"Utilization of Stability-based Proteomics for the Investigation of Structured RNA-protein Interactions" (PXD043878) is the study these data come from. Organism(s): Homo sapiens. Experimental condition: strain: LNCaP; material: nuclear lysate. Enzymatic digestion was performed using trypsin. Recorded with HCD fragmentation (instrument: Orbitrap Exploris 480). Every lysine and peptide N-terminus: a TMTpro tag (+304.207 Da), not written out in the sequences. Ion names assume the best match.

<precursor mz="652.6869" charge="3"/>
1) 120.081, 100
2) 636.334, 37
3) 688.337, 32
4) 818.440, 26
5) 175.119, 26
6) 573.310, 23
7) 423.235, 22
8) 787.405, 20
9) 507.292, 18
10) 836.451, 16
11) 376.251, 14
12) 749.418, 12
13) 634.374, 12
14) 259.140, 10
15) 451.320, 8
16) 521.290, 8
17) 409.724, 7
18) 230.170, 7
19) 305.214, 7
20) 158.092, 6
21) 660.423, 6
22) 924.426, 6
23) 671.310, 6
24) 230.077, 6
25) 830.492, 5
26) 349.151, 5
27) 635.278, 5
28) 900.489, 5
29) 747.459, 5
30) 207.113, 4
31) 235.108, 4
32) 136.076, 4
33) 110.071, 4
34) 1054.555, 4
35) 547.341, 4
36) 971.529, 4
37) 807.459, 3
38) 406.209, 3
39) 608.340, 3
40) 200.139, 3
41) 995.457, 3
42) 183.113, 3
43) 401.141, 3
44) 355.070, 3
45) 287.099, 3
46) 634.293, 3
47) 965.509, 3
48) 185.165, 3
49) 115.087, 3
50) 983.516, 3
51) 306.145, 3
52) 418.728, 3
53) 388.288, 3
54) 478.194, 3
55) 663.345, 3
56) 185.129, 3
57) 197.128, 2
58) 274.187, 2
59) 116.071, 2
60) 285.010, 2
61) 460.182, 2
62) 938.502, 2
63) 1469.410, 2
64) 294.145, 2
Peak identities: 175.119 y1 | 634.374 b3 | 521.290 b2 | 305.214 tag ion | 158.092 y1-NH3 | 924.426 y8 | 830.492 b5-H2O | 747.459 b4 | 136.076 imm(Y) | 995.457 y9 | 663.345 y5 | 274.187 y2
Top candidate: DTLLTLAGCTPYEVR (90%)
Molecular formula: C80[13C]7H143N19[15N]2O27S | Theoretical neutral mass: 1955.0359 Da | Explained intensity: 15% | Bond coverage: 8 of 14 | Protein: Probable E3 ubiquitin-protein ligase IRF2BPL (IRF2BPL, Q9H1B7) | Residues: 377-391 | Taxon: Homo sapiens | Order not fixed by the main ion series: D1-T2, T5-L6, G8-T10, P11-E13